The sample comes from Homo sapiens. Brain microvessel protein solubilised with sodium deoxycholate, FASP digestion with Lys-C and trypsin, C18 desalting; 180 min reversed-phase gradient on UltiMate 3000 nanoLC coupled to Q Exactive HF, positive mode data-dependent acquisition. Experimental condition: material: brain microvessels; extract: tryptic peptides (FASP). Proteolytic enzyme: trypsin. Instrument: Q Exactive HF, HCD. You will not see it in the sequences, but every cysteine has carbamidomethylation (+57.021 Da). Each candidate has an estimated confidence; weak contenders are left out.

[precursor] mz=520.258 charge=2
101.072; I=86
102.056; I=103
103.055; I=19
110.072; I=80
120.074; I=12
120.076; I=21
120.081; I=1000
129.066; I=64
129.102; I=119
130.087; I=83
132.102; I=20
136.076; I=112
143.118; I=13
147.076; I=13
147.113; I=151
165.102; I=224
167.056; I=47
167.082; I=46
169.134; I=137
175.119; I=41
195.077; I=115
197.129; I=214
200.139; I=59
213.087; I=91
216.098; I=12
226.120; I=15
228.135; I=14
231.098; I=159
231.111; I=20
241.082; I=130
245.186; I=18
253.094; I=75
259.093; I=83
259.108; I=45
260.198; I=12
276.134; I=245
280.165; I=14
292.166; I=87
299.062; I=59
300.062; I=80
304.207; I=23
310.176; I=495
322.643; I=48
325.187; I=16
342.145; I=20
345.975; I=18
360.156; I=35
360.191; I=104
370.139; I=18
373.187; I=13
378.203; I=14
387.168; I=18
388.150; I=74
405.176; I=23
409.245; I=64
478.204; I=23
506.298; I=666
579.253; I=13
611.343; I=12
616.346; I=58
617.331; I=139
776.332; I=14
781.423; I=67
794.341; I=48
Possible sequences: {"EEFQPVYK": "almost certain, 99%"}
Formula: C49H70N10O15
Monoisotopic mass: 1038.5022 Da
Matched intensity: 74%
Cleavage: one end was not made by the enzyme
Order not shown by the fragments: F3-Q4
Annotated peaks:
imm. Q 101.072
a1 102.056
imm. F 120.081
y1-H2O 129.102
y1-NH3 130.087
imm. Y 136.076
y1 147.113
internal PV-CO 169.134
internal PV 197.129
internal QP 226.120
a2 231.098
b2-H2O 241.082
b2 259.093
internal FQ 276.134
y2-H2O 292.166
y2 310.176
internal QPV 325.187
internal PVY 360.191
internal FQP 373.187
internal EFQ-H2O 387.168
b3-H2O 388.150
internal EFQ 405.176
y3 409.245
y4 506.298
y5-NH3 617.331
y6 781.423